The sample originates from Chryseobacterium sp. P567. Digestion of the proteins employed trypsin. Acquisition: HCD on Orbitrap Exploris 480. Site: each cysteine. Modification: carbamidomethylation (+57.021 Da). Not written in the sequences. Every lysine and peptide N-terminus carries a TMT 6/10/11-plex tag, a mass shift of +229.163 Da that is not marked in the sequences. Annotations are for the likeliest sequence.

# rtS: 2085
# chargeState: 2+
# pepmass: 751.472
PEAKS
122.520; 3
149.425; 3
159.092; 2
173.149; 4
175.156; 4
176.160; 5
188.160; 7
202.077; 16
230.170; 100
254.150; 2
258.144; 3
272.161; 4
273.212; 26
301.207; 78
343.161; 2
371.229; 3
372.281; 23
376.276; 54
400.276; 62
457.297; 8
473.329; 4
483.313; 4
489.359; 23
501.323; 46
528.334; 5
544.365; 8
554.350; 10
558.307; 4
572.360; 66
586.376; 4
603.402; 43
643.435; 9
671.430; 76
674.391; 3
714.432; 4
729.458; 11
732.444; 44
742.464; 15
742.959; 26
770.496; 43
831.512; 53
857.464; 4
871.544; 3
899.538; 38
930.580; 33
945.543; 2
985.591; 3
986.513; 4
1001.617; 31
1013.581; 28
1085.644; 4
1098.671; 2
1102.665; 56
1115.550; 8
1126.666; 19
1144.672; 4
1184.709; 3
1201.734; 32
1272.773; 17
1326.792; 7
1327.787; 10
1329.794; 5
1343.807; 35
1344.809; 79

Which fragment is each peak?
376.276 [y1 +K], 489.359 [y2 +L], 603.402 [y3 +N], 732.444 [y4 +E], 831.512 [y5 +V], 930.580 [y6 +V], 1001.617 [y7 +A], 1102.665 [y8 +T], 1201.734 [y9 +V], 301.207 [b1 +A], 400.276 [b2 +V], 501.323 [b3 +T], 572.360 [b4 +A], 671.430 [b5 +V], 770.496 [b6 +V], 899.538 [b7 +E], 1013.581 [b8 +N], 1126.666 [b9 +L], 586.376 [y3-NH3], 714.432 [y4-H2O], 1085.644 [y8-NH3], 1184.709 [y9-NH3], 483.313 [b3-H2O], 554.350 [b4-H2O], 273.212 [a1], 372.281 [a2], 473.329 [a3], 544.365 [a4], 643.435 [a5], 871.544 [a7], 985.591 [a8], 1098.671 [a9], 742.464 [precursor-H2O²⁺], 742.959 [precursor-NH3²⁺], 254.150 [int. VTA-H2O], 272.161 [int. VTA], 343.161 [int. VEN], 371.229 [int. VTAV], 230.170 [tag ion]

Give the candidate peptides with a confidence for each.
AVTAVVENLK [secure]

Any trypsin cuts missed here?
None were missed.

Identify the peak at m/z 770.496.
The peak at m/z 770.496 belongs to b6, i.e. the first 6 residues (AVTAVV), charge 1+.

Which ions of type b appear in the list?
b1, b2, b3, b4, b5, b6, b7, b8 and b9.